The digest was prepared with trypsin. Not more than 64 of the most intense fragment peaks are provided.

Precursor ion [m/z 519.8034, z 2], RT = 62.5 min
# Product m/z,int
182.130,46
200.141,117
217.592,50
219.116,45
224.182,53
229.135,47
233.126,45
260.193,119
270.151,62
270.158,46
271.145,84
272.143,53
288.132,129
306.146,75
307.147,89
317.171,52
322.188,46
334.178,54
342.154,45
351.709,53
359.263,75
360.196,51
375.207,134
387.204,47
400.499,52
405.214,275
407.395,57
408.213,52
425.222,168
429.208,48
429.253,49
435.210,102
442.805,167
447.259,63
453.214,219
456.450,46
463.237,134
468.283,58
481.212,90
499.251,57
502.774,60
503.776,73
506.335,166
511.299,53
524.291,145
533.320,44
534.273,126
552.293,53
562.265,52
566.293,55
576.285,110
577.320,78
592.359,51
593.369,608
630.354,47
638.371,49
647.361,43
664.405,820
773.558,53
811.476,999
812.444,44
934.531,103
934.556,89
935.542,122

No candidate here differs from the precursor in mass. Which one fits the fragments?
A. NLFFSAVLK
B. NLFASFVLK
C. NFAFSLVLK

Option B. Totals of matched b and y ions: 5 for A, 7 for B and 2 for C.

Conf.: 99%
Peaks accounted for: 200.141 = a2, 260.193 = y2, 306.146 = FAS internal, 334.178 = SFV internal, 359.263 = y3, 375.207 = b3, 405.214 = ASFV internal, 429.208 = b4-NH3, 447.259 = SFVL internal, 453.214 = FASF internal, 506.335 = y4, 511.299 = parent-NH3++, 593.369 = y5, 664.405 = y6, 811.476 = y7